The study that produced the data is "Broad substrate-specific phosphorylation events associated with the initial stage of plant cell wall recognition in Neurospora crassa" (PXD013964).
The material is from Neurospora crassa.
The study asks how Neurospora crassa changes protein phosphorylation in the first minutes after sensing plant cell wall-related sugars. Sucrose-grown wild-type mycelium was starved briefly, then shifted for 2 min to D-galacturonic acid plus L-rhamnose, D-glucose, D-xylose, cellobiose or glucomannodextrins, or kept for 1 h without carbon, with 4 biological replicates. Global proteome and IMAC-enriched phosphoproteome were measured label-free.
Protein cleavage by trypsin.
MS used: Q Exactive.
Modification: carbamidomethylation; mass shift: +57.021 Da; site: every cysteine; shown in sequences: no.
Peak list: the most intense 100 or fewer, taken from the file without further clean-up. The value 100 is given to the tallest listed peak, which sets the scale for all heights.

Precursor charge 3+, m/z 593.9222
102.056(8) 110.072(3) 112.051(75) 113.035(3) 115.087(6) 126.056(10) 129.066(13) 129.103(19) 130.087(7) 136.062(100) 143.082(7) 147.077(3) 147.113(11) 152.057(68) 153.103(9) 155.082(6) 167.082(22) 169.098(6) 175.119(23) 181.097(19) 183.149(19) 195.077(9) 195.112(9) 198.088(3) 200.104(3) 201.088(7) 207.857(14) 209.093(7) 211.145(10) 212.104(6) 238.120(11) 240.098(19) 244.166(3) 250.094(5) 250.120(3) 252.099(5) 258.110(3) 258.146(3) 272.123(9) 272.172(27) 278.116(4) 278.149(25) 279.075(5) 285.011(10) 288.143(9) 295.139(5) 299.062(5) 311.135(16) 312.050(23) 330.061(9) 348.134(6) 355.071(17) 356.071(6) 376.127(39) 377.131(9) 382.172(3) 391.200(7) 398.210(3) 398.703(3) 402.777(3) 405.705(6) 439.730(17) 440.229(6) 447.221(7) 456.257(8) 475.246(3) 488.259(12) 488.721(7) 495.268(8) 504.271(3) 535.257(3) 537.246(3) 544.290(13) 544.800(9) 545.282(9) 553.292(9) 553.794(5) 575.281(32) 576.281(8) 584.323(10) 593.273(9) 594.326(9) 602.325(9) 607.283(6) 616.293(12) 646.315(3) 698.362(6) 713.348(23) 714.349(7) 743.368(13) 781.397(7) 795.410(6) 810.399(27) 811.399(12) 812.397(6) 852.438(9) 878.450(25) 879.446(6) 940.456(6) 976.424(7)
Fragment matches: a1 (102.056) | y1 (175.119) | b2-H2O (240.098) | b2 (258.110) | y5²⁺ (288.143) | b3-H2O (311.135) | b4-H2O (382.172) | y5 (575.281) | y5 13C (576.281) | y6 (646.315) | y7 (743.368) | y9-H3PO4 (940.456)
Proposed sequence: EQAAEAAAQS(+79.97)PAPSTDR, probability 0.90
Chemical formula: C68H111N22O32P | Precursor error: -1.4 ppm | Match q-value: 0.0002 | From protein: Kinase (NCU06315, V5IMA3) | Organism: Neurospora crassa